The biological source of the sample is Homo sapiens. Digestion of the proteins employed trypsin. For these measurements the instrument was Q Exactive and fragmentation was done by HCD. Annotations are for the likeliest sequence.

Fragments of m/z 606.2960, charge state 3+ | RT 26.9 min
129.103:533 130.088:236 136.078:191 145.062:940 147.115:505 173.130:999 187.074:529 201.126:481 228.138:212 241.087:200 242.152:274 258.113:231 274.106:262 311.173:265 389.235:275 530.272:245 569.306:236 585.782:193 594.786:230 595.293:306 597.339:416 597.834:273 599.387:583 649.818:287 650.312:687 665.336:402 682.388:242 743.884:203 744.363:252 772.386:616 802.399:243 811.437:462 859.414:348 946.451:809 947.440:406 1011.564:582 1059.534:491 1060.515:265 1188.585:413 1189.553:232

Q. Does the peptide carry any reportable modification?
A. No modifications to list.

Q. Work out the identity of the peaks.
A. y1 +K 147.115, y5 665.336, y6 +H 802.399, y7 +G 859.414, y8 +S 946.451, y9 +L 1059.534, y9(2+) 530.272, y10 +E 1188.585, y10(2+) 594.786, y13(2+) +GLQ 743.884, y14(2+) +G 772.386, b2 +SG 145.062, b3 +E 274.106, b13(2+) 650.312, y1-18 129.103, y1-17 130.088, y10-18(2+) 585.782, y11-18(2+) 649.818, int(LS-28) 173.130, int(GE) 187.074, int(LS) 201.126, int(GGL) 228.138, int(LQ) 242.152, int(QE) 258.113

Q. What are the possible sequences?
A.
* SGEGGLQELSGHFENQK - 99%

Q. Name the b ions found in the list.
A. b2, b3 and b13.

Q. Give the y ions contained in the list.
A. y1, y5, y6, y7, y8, y9, y10, y13 and y14.

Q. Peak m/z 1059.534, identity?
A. m/z: 1059.534 | Ion: y9 | Description: the last 9 residues (LSGHFENQK), charge 1+

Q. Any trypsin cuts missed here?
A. None.